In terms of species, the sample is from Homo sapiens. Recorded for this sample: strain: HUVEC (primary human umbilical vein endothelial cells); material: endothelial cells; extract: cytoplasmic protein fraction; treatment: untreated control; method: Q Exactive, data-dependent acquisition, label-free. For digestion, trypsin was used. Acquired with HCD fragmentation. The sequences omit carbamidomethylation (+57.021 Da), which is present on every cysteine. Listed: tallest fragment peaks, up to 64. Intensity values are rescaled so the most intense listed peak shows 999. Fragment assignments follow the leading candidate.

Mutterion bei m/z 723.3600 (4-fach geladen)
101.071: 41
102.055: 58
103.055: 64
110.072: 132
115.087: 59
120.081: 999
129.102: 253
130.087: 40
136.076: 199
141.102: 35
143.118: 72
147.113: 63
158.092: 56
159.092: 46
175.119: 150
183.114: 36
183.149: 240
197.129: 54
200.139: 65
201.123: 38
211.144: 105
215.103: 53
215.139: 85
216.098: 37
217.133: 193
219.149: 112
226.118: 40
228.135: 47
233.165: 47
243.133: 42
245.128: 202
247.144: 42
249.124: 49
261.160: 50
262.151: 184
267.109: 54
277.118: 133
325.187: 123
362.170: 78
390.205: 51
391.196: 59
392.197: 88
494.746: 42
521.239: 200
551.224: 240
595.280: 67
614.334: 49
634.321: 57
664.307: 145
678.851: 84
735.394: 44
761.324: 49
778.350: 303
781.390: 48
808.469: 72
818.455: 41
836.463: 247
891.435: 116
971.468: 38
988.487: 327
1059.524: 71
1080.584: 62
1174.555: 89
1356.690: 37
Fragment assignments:
120.081,F immonium
988.487,y8+
778.350,y6+
836.463,b8+
183.149,internal LP-CO
551.224,y4+
245.128,internal PF
521.239,internal PFFE
217.133,internal PF-CO
262.151,y2+
175.119,y1+
664.307,y5+
277.118,internal FE
110.072,H immonium
325.187,internal PLN
891.435,y7+
219.149,internal FV-CO
211.144,internal LP
1174.555,y10+
392.197,internal PFF
215.139,internal EI-CO
678.851,b12++
362.170,internal FVD
808.469,a8+
1059.524,y9+
200.139,internal LN-CO
1080.584,b10+
391.196,y3+
102.055,E immonium
634.321,internal PFFEI
158.092,y1-NH3+
267.109,y4-H2O++
215.103,internal VD
390.205,internal FEI
261.160,internal IF
761.324,y6-NH3+
614.334,b11++
249.124,internal FE-CO
781.390,internal PFFEIF
233.165,internal IF-CO
228.135,internal LN
735.394,b13++
247.144,internal FV
494.746,y8++
243.133,internal EI
818.455,b8-H2O+
971.468,y8-NH3+
1356.690,b12+
216.098,internal SAG
Candidate sequences:
#1 KIHESAGLPFFEIFVDAPLNICESR with an M+1 precursor (prob. 0.90)
Explained intensity: 84%
Source protein: Bifunctional 3'-phosphoadenosine 5'-phosphosulfate synthase 2 (PAPSS2, O95340)
Organism: Homo sapiens
Order taken from the database: K1-L8, P9-F10, F14-V15